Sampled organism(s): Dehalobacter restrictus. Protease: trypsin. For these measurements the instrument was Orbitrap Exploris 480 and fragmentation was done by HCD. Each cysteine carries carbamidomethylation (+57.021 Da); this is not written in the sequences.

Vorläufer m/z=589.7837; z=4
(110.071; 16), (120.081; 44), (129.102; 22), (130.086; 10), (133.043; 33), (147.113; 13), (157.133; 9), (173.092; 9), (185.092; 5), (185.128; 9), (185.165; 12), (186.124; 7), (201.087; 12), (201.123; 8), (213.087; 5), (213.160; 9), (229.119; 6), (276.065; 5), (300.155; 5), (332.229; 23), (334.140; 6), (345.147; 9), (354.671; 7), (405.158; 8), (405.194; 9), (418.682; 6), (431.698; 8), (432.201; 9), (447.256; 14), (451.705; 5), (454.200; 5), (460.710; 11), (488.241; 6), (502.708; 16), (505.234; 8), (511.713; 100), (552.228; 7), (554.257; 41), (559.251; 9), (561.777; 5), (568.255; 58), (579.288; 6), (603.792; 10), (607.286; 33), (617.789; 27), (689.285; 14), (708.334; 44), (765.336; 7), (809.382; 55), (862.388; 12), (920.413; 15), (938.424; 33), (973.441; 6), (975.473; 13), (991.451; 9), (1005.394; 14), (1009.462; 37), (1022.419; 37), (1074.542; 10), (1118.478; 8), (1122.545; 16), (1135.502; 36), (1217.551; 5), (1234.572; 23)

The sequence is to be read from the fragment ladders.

The neutral mass is 2355.106 Da for the 4+ precursor at m/z 589.7837.

Start at 19.018 (water plus a proton) and follow the y series from the C-terminus:
y1 147.113: +128.095 = K
y3 332.229: +185.116 = possibly G + K
y4 447.256: +115.027 = D
y5 607.286: +160.030 = C(+57.02)
y6 708.334: +101.048 = T
y7 809.382: +101.048 = T
y8 938.424: +129.042 = E
y9 1009.462: +71.038 = A
y10 1122.545: +113.083 = L/I
What is left from the last y ion to MH+: 1233.57 = a gap, left open

b-ion series, N-terminus onward, starting at 1.007 (a proton):
b 405.158: +404.151 = a gap, left open
b 552.228: +147.070 = F
b 689.285: +137.057 = H
b 1022.419: +333.134 = possibly F + W, or M(+15.99) + W
b 1135.502: +113.083 = L/I
b 1234.572: +99.070 = V

From these steps alone: (404.151 Da)FH(333.134 Da)LVLAETTCD(185.116 Da)K. Any L could be I.

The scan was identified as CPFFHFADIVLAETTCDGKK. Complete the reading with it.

C[Carbamidomethyl]PF accounts for the 404.151 gap (calc. 404.152).
FAD accounts for the 333.134 gap (calc. 333.132).
GK accounts for the 185.116 gap (calc. 185.116).
The peptide's calculated mass is 2355.103 Da.

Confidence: 99%
Identified fragments: {"147.113": "y1", "332.229": "y3", "447.256": "y4", "607.286": "y5", "708.334": "y6", "354.671": "y6++", "809.382": "y7", "405.194": "y7++", "938.424": "y8", "1009.462": "y9", "505.234": "y9++", "1122.545": "y10", "561.777": "y10++", "405.158": "b3", "552.228": "b4", "689.285": "b5", "345.147": "b5++", "418.682": "b6++", "454.200": "b7++", "1022.419": "b8", "511.713": "b8++", "1135.502": "b9", "568.255": "b9++", "1234.572": "b10", "617.789": "b10++", "129.102": "y1-H2O", "130.086": "y1-NH3", "920.413": "y8-H2O", "460.710": "y8-H2O++", "991.451": "y9-H2O", "502.708": "b8-H2O++", "559.251": "b9-H2O++", "133.043": "a1", "157.133": "int. LA-CO", "173.092": "int. AE-CO", "185.128": "int. LA", "185.165": "int. IV-CO", "186.124": "int. GK", "201.087": "int. AE", "201.123": "int. DI-CO", "213.160": "int. IV", "229.119": "int. DI", "276.065": "int. CD", "300.155": "int. ADI", "334.140": "int. FAD", "432.201": "int. FFH", "110.071": "Imm-H", "120.081": "Imm-F"}